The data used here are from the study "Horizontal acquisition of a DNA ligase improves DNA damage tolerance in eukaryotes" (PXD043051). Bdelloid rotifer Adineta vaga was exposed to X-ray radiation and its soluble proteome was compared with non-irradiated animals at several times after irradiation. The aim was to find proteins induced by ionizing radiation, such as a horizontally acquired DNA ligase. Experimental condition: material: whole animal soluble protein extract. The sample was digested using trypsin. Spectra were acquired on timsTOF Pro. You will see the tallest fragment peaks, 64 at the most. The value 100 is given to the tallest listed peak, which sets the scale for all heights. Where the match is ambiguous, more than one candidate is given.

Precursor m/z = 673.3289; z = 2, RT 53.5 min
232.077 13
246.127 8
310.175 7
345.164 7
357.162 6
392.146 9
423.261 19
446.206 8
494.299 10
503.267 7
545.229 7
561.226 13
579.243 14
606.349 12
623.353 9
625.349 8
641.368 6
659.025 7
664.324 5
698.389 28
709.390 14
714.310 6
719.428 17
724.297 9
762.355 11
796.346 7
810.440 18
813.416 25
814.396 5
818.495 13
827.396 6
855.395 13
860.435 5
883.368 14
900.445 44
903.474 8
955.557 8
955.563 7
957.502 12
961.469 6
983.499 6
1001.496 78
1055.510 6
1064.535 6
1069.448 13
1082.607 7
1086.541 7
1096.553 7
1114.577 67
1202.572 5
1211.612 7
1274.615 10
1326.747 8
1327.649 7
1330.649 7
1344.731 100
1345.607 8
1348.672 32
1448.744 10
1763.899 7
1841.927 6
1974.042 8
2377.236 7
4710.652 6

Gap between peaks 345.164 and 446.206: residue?
Spacing 101.042 -> threonine (T), residue mass 101.048.

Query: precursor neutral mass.
In daltons, 1344.643, from (m/z − 1.00728) × 2.

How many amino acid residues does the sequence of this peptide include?
Length: 12 residues.

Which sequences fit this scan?
- AC[+57.0215]ITSDGFAYLK	very high, 99%

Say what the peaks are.
423.261 = y3+ | 494.299 = y4+ | 641.368 = y5+ | 698.389 = y6+ | 813.416 = y7+ | 900.445 = y8+ | 1001.496 = y9+ | 1114.577 = y10+ | 1274.615 = y11+ | 232.077 = b2+ | 345.164 = b3+ | 446.206 = b4+ | 983.499 = y9-H2O+ | 664.324 = precursor-H2O++

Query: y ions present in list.
y3, y4, y5, y6, y7, y8, y9, y10 and y11.

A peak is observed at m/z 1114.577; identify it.
Peak at m/z 1114.577, assigned y10+: the last 10 residues (ITSDGFAYLK), charge 1+.